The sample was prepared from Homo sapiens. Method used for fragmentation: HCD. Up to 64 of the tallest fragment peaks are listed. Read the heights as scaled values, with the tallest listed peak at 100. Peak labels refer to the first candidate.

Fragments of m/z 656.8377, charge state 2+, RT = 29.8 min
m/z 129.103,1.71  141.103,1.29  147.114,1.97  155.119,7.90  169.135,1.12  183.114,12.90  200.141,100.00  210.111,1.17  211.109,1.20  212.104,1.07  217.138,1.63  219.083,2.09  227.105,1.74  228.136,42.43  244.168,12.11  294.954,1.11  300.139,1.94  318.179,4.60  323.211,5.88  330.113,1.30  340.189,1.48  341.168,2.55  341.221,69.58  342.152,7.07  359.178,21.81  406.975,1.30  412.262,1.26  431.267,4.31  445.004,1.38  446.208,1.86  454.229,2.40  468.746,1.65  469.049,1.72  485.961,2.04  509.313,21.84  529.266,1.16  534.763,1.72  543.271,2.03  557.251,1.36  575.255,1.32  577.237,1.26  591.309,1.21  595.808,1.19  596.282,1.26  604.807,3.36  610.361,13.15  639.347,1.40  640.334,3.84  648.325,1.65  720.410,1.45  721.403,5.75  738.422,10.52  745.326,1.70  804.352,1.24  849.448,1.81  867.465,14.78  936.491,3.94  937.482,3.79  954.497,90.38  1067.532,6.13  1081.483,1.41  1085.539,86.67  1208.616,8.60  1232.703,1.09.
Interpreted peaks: y1-H2O (129.103), y1 (147.114), a2 (200.141), b2-NH3 (211.109), internal-MS (219.083), b2 (228.136), y2 (244.168), y3-H2O (323.211), b3-H2O (341.168), y3 (341.221), b3-NH3 (342.152), b3 (359.178), y4 (412.262), b4 (446.208), y9-H2O++ (468.746), y5 (509.313), y10-NH3++ (534.763), y10++ (543.271), b5 (575.255), y6 (610.361), parent-NH3++ (648.325), y7-H2O (720.410), y7 (738.422), y8-H2O (849.448), y8 (867.465), y9-H2O (936.491), y9 (954.497), y10-H2O (1067.532), y10 (1085.539)
Peptide candidates:
1. NLMSEQTPAPPK (prob. 99%)
Modifications: none
Monoisotopic mass: 1311.6493 Da
Error: +8.8 ppm
Explained intensity: 85%
Bonds covered: 10 of 11
Protein: Hepatocyte nuclear factor 3-gamma (FOXA3, P55318)
Precursor neutral mass: 1311.661 Da
Order not shown by the fragments: N1-L2